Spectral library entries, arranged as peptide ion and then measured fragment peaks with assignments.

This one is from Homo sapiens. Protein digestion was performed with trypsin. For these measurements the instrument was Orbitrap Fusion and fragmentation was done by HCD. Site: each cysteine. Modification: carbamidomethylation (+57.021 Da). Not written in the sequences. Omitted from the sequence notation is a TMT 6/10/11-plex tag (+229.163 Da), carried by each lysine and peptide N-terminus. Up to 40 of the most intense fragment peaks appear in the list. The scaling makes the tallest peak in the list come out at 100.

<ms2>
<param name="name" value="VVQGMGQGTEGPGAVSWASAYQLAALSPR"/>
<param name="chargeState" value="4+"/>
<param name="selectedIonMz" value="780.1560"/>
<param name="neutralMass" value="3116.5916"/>
<mass>104.053 136.076 159.091 173.454 173.463 226.118 255.145 272.172 292.129 329.238 359.203 428.306 472.287 493.768 543.325 556.365 613.387 614.358 628.318 705.357 716.433 727.447 740.875 741.375 744.428 801.450 824.920 833.925 855.504 929.508 986.530 1018.568 1087.578 1089.604 1176.637 1216.620 1247.673 1273.641 1433.754 1520.785</mass>
<RelativeIntensity>15 39 46 20 16 17 20 32 19 15 78 21 34 31 69 37 87 100 26 31 17 75 19 19 94 44 21 17 61 63 28 66 19 31 67 40 41 38 19 34</RelativeIntensity>
<annotation>"imm(M)" "imm(Y)" "imm(W)" "" "" "int(PGA)" "y2-17" "y2" "int(YQ)" "b1" "y3" "b2" "y4" "" "y5" "b3" "b4" "y6" "" "" "a5" "y7" "" "" "b5" "b6" "" "" "y8" "b7" "b8" "y9" "b9" "y10" "y11" "b10" "y12" "b11" "y13" "y14"</annotation>
</ms2>
Est. probability: 99%

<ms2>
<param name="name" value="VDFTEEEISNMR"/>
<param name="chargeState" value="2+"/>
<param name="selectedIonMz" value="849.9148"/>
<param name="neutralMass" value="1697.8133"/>
<mass>173.453 173.462 175.119 230.170 248.181 301.244 329.239 376.274 444.265 513.360 591.335 612.427 620.320 692.384 711.368 749.359 814.526 818.471 821.420 827.907 828.153 828.485 828.820 834.973 840.908 878.402 880.460 899.429 950.467 1078.565 1079.504 1108.490 1163.163 1192.590 1255.562 1370.588 1469.661 1540.691 1541.695 1544.699</mass>
<RelativeIntensity>23 51 26 100 31 27 33 14 66 15 13 21 26 16 23 14 42 30 19 13 61 78 75 15 32 20 18 14 24 31 52 19 33 15 62 45 13 47 100 37</RelativeIntensity>
<annotation>"" "" "y1" "whole tag" "" "a1" "b1" "" "b2" "" "b3" "" "y5" "b4" "" "y6" "" "" "b5" "" "" "" "" "" "p-18(2+)" "y7" "" "" "b6" "" "b7" "y9" "" "b8" "y10" "y11" "" "" "" ""</annotation>
</ms2>
Est. probability: 99%

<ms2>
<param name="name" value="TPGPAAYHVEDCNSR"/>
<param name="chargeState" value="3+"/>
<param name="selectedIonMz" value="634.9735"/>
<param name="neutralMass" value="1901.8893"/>
<mass>110.071 136.076 173.458 175.119 230.170 248.181 274.187 291.676 327.194 331.218 466.776 485.292 498.778 508.714 512.774 536.225 543.634 562.309 647.103 647.353 651.252 653.382 678.728 696.425 724.420 725.414 725.643 725.895 732.072 754.156 754.406 754.909 772.434 780.295 786.847 859.488 879.363 887.483 1016.421 1179.474</mass>
<RelativeIntensity>72 36 23 14 16 26 72 13 14 23 21 22 9 23 26 28 20 9 11 13 19 28 17 10 71 20 18 19 9 9 10 13 14 76 15 19 100 83 43 12</RelativeIntensity>
<annotation>"imm(H)" "imm(Y)" "" "y1" "whole tag" "" "" "" "" "b1" "" "b3" "" "y8(2+)" "b8(2+)" "y4" "" "b9(2+)" "" "" "y5" "b5" "" "a6" "b6" "" "" "" "" "" "" "" "" "y6" "y14(2+)" "a7" "y7" "b7" "y8" "y9"</annotation>
</ms2>
Est. probability: 99%

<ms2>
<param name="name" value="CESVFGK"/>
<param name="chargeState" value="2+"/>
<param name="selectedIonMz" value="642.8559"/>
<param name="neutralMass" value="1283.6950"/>
<mass>110.071 173.461 230.170 248.181 362.206 376.275 390.201 390.720 433.297 447.262 447.312 458.281 491.248 519.244 580.366 592.910 597.350 606.276 610.854 611.358 633.850 677.349 679.435 705.344 766.467 827.555 852.412 895.510 909.432 927.446 1035.508 1055.540 1110.556 1112.564 1126.577 1127.577 1127.700 1129.585 1130.586 1130.708</mass>
<RelativeIntensity>7 14 70 12 13 22 23 10 29 6 6 16 12 31 48 28 7 30 6 8 13 13 14 37 36 16 24 25 9 10 7 31 6 7 38 90 5 90 100 6</RelativeIntensity>
<annotation>"" "" "whole tag" "" "a1" "y1" "b1" "" "y2" "" "" "" "a2" "b2" "y3" "" "" "b3" "" "" "p-18(2+)" "a4" "y4" "b4" "y5" "" "b5" "y6" "b6" "" "" "" "" "" "" "" "" "" "" ""</annotation>
</ms2>
Est. probability: 99%

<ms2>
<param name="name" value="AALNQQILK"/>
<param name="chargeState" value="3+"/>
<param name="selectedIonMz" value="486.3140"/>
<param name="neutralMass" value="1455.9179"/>
<mass>101.071 120.081 173.461 226.082 230.170 240.098 243.109 243.168 248.181 300.189 301.207 308.703 337.114 344.250 355.706 364.218 372.244 376.276 419.735 445.254 457.333 465.611 488.357 489.360 502.355 571.376 599.372 602.444 616.399 619.271 650.359 650.860 699.436 713.476 727.430 730.504 744.458 827.493 838.462 855.490</mass>
<RelativeIntensity>10 5 10 6 16 3 4 3 3 9 6 5 4 3 6 7 53 63 3 6 5 10 3 100 6 3 39 42 6 4 4 7 4 5 20 8 3 3 4 17</RelativeIntensity>
<annotation>"imm(Q)" "" "" "" "whole tag" "" "int(NQ)" "" "" "" "b1" "" "" "a2" "" "" "b2" "y1" "" "" "a3" "" "" "y2" "" "a4" "b4" "y3" "" "" "" "" "a5" "y4-17" "b5" "y4" "" "a6" "b6-17" "b6"</annotation>
</ms2>
Est. probability: 99%